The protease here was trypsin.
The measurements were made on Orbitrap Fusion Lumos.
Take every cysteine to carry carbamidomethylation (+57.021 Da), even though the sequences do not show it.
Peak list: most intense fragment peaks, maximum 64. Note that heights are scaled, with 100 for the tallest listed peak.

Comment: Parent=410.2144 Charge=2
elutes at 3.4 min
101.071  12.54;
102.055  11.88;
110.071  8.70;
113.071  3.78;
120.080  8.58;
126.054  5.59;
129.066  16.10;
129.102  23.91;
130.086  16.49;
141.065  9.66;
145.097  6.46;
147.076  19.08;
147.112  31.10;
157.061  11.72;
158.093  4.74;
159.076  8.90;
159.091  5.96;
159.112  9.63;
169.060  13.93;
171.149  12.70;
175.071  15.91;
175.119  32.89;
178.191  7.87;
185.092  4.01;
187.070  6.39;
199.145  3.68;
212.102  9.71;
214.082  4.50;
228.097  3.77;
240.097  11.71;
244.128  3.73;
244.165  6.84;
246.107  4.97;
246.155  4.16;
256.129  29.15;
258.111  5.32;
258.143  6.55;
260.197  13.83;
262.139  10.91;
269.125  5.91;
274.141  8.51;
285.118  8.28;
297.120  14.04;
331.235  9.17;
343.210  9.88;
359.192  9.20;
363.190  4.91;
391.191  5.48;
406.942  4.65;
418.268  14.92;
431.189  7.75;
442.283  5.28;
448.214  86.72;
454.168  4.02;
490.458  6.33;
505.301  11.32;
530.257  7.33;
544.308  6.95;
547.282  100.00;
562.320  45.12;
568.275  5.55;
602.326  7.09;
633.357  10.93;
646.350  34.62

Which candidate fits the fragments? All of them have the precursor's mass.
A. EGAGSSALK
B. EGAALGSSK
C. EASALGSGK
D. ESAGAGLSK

EGAGSSALK, listed as A.

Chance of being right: 0.99
Marked peaks:
* 562.320 = y6
* 147.112 = y1
* 129.102 = y1-H2O
* 130.086 = y1-NH3
* 418.268 = y4
* 297.120 = b4-H2O
* 169.060 = b2-H2O
* 260.197 = y2
* 102.055 = a1
* 240.097 = b3-H2O
* 505.301 = y5
* 633.357 = y7
* 359.192 = int(SSAL)
* 331.235 = y3
* 159.076 = a2
* 544.308 = y6-H2O
* 187.070 = b2
* 258.111 = b3
* 246.107 = int(SSA)
* 228.097 = int(SSA-H2O)